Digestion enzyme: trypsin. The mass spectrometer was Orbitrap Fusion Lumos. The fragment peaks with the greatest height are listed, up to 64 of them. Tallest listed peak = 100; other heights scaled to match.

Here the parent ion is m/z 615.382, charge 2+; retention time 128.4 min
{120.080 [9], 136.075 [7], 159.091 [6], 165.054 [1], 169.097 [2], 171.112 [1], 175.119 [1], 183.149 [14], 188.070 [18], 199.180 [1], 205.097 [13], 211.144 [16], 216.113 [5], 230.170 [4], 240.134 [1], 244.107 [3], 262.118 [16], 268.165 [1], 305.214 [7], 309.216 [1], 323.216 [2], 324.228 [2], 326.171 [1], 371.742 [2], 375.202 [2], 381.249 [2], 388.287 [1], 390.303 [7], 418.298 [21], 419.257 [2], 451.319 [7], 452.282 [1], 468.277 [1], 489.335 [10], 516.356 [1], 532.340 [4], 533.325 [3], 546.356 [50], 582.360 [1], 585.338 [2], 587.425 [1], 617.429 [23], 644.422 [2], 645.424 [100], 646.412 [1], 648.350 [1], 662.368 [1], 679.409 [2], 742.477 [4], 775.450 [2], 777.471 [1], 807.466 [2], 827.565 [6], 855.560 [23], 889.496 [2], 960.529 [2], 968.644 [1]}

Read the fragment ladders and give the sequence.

For precursor m/z 615.382 and charge 2+: neutral mass 1228.749 Da.

Series: y; read from: C-terminus; start: water plus a proton (19.018):
y1 205.097: +186.079 = W
y2 262.118: +57.021 = G
y3 375.202: +113.084 = L/I
y5 585.338: +210.136 = a gap, perhaps L/I + P
The gap from the last y ion to the whole peptide (MH+) is 644.42, which corresponds to a stretch of undetermined residues

From the N-terminus, the b series, with one proton (1.007) as its origin:
b1 418.298: +417.291 = L/I with the terminal +304.21
b2 489.335: +71.037 = A
b3 546.356: +57.021 = G
b4 645.424: +99.068 = V
b5 742.477: +97.053 = P
b6 855.560: +113.083 = L/I
b7 968.644: +113.084 = L/I
Last b ion to whole peptide (MH+, less water): 243.10 = a gap, perhaps D + Q, or E + N, or G + W

We match the spectrum to (+304.21)-LAGVPLIGW, calculated mass 1228.750 Da. Note that the steps do not separate L from I.

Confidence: 0.99
Matched peaks: 159.09 -> imm. W, 171.11 -> IG internal, 183.15 -> PL-CO internal, 205.10 -> y1, 211.14 -> PL internal, 244.11 -> y2-H2O, 262.12 -> y2, 305.21 -> tag ion, 324.23 -> PLI internal, 375.20 -> y3, 381.25 -> PLIG internal, 390.30 -> a1, 418.30 -> b1, 489.34 -> b2, 546.36 -> b3, 585.34 -> y5, 617.43 -> a4, 645.42 -> b4, 742.48 -> b5, 827.57 -> a6, 855.56 -> b6, 968.64 -> b7